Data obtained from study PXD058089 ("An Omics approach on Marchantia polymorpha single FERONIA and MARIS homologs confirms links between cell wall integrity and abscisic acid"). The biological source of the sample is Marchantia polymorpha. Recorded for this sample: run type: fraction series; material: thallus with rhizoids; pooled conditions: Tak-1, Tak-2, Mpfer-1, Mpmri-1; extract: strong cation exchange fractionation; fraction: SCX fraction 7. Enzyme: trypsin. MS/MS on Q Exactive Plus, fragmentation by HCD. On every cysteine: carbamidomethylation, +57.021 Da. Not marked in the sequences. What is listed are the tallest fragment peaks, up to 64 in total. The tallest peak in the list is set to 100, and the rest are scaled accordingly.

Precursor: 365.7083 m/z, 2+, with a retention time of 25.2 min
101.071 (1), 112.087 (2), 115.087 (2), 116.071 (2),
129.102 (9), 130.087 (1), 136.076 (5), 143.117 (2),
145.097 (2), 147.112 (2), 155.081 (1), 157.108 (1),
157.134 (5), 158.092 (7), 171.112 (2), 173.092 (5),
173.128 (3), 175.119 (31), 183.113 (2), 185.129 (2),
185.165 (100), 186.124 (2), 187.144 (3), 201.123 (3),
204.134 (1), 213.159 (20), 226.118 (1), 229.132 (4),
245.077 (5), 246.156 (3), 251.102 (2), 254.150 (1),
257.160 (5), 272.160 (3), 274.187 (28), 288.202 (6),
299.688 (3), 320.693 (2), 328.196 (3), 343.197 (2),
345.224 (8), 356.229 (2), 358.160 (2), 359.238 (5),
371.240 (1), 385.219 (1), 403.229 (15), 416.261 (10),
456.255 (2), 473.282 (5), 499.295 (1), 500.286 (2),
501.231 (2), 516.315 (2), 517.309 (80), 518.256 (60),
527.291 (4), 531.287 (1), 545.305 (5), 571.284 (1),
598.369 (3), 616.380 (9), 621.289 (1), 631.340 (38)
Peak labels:
| m/z | ion |
|---|---|
| 147.112 | y1 +K |
| 204.134 | y2 +G |
| 518.256 | y5 +NEA |
| 631.340 | y6 +L |
| 213.159 | b2 +VL |
| 129.102 | y1-H2O |
| 130.087 | y1-NH3 |
| 186.124 | y2-H2O |
| 257.160 | y3-H2O |
| 501.231 | y5-NH3 |
| 185.165 | a2 |
Candidates, best first:
#1 VLNEAGK, 85%
Calculated mass: 729.4021 Da | Error: -0.1 ppm | Intensity explained: 44% | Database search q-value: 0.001 | Observed mass: 729.402 Da | Residues whose order the peaks leave open: N3-A5
Probably mixed in: VKDYDNALR [z=3] - y1 175.119, y2 288.202, b3 343.197, y3 359.238, y4 473.282, b5 621.289